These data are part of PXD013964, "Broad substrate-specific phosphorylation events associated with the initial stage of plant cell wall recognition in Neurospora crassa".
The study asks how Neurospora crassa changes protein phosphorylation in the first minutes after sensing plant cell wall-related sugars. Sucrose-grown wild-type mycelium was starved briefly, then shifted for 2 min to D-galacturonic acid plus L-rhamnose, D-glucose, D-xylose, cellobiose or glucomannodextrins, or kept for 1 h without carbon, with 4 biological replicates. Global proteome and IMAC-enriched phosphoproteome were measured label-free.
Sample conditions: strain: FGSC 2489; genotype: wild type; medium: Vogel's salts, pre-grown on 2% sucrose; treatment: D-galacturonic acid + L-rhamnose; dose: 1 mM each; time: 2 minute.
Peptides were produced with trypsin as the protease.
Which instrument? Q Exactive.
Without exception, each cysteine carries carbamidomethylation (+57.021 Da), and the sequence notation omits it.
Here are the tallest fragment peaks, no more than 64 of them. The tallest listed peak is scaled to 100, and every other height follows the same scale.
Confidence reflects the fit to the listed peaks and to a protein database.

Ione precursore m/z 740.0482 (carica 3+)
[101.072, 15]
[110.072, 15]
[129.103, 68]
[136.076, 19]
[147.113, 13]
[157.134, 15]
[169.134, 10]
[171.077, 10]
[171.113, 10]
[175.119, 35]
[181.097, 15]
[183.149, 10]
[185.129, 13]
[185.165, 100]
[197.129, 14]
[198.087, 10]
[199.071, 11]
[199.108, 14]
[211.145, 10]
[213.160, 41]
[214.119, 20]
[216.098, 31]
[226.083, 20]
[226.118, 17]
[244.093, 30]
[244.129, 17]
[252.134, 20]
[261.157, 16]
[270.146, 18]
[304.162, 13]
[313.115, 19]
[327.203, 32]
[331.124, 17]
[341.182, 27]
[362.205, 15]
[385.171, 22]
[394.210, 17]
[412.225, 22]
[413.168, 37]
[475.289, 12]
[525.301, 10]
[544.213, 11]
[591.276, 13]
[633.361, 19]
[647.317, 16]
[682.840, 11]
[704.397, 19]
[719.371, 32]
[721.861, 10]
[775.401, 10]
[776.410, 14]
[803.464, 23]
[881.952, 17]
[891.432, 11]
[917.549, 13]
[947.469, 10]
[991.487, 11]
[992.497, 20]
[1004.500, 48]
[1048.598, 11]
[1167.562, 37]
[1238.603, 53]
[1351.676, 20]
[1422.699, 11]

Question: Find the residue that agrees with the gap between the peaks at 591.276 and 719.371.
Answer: Delta = 128.095; match: lysine (K) (residue mass 128.095).

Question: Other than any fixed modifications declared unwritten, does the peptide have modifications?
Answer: No, none to report.

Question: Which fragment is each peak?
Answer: y1 at 175.119 | y2 at 304.162 | y5 at 591.276 | y6 at 719.371 | y9 at 1004.500 | y10 at 1167.562 | y11 at 1238.603 | y12 at 1351.676 | y17++ at 881.952 | b2 at 213.160 | b3 at 327.203 | a2 at 185.165 | int. AAA at 214.119 | int. TAA-H2O at 226.118 | int. TAA at 244.129 | int. PTA-H2O at 252.134 | int. PTA at 270.146 | int. PTAA at 341.182 | int. PTAAAI at 525.301 | immonium Y at 136.076

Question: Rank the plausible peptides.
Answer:
- IVNEPTAAAIAYGLDKTGEER	secure

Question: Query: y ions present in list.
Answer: y1, y2, y5, y6, y9, y10, y11, y12 and y17.

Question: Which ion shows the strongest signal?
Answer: m/z 185.165 is labelled a2, which refers to the first 2 residues (IV), charge 1+, minus CO.

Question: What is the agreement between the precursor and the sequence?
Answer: From the calculated m/z, 740.0499, an error of -2.2 ppm follows.